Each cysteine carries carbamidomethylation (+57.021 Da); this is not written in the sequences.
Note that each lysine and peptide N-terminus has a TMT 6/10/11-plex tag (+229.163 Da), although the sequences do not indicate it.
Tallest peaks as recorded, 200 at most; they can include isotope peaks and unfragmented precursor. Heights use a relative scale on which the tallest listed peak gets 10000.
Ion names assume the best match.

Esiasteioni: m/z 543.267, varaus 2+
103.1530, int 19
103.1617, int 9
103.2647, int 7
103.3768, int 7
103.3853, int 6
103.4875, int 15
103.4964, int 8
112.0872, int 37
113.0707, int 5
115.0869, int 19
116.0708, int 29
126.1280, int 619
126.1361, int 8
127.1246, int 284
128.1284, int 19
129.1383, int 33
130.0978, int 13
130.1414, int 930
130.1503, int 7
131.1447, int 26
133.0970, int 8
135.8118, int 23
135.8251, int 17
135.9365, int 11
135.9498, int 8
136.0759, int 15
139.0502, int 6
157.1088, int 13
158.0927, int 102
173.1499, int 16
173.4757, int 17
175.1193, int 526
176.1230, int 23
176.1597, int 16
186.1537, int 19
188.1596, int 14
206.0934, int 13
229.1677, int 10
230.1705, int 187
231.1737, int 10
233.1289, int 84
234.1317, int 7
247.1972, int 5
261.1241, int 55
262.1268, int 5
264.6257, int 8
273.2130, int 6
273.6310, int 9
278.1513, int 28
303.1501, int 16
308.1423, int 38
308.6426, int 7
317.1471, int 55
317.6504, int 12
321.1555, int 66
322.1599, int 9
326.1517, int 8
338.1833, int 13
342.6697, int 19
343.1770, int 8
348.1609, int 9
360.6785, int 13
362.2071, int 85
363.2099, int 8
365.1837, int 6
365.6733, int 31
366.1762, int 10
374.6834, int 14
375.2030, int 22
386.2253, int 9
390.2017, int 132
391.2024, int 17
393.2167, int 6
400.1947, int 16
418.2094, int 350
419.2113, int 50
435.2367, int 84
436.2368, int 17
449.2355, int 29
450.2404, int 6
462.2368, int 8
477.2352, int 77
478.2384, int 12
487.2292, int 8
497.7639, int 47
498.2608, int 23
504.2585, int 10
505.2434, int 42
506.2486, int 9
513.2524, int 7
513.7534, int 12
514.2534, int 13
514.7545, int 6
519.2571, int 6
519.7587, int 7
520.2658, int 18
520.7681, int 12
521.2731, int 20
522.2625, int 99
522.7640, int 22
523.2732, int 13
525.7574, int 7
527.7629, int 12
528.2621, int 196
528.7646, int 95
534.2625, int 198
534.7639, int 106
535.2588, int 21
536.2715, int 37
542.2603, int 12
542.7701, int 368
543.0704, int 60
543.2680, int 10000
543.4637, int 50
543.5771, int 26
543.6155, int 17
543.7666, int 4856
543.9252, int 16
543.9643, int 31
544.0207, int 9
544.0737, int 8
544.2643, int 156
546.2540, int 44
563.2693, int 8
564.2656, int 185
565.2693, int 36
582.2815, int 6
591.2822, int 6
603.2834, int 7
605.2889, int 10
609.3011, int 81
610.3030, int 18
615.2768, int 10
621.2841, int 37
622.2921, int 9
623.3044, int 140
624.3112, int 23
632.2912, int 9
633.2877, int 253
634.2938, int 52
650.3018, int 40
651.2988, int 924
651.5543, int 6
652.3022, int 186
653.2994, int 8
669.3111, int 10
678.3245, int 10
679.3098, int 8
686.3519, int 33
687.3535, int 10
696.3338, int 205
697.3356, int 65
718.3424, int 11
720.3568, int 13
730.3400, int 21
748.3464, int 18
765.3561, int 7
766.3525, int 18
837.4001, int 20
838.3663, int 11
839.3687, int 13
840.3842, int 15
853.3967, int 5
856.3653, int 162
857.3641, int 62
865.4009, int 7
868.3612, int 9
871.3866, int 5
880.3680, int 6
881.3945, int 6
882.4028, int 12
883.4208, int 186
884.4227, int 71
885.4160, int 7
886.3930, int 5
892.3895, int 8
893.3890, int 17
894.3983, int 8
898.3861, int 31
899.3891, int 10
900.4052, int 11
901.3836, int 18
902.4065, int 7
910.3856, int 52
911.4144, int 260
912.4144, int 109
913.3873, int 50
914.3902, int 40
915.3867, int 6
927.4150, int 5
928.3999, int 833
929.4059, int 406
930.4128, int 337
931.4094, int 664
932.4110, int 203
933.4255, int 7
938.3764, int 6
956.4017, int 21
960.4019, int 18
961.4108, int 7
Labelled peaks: {"175.1193": "y1", "338.1833": "y2", "435.2367": "y3", "609.3011": "y5", "696.3338": "y6", "390.2017": "b1", "477.2352": "b2", "564.2656": "b3", "651.2988": "b4", "748.3464": "b5", "911.4144": "b6", "157.1088": "y1-H2O", "158.0927": "y1-NH3", "321.1555": "y2-NH3", "418.2094": "y3-NH3", "504.2585": "y4-H2O", "505.2434": "y4-NH3", "678.3245": "y6-H2O", "679.3098": "y6-NH3", "546.2540": "b3-H2O", "633.2877": "b4-H2O", "730.3400": "b5-H2O", "362.2071": "a1", "449.2355": "a2", "536.2715": "a3", "623.3044": "a4", "720.3568": "a5", "883.4208": "a6", "534.2625": "p-H2O++", "543.2680": "p++", "233.1289": "internal PY-CO", "261.1241": "internal PY", "112.0872": "R-NH3 immonium", "136.0759": "Y immonium", "230.1705": "intact tag", "126.1280": "tag reporter", "126.1361": "tag reporter", "127.1246": "tag reporter", "128.1284": "tag reporter", "129.1383": "tag reporter", "130.1414": "tag reporter", "131.1447": "tag reporter", "176.1230": "y1 13C", "231.1737": "intact tag 13C", "234.1317": "internal PY-CO 13C", "262.1268": "internal PY 13C", "322.1599": "y2-NH3 13C", "363.2099": "a1 13C", "391.2024": "b1 13C", "419.2113": "y3-NH3 13C", "436.2368": "y3 13C", "450.2404": "a2 13C", "478.2384": "b2 13C", "506.2486": "y4-NH3 13C", "534.7639": "p-H2O++ 13C", "565.2693": "b3 13C", "610.3030": "y5 13C", "624.3112": "a4 13C", "634.2938": "b4-H2O 13C", "652.3022": "b4 13C", "653.2994": "b4 13C2", "697.3356": "y6 13C", "884.4227": "a6 13C", "912.4144": "b6 13C"}
Possible sequences: {"CSSSPYR": 0.99}
PTMs: only the fixed ones
From protein: Pherophorin domain-containing protein (CHLRE_09g409901v5, A0A2K3DFJ2)
Position in protein: 74-80
Taxon: Chlamydomonas reinhardtii

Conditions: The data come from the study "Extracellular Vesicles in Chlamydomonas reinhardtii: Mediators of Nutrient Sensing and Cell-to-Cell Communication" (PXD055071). Sample source (organism): Chlamydomonas reinhardtii. Sample conditions: material: extracellular vesicles from culture medium. For digestion, trypsin was used. Recorded with HCD fragmentation (instrument: Orbitrap Fusion).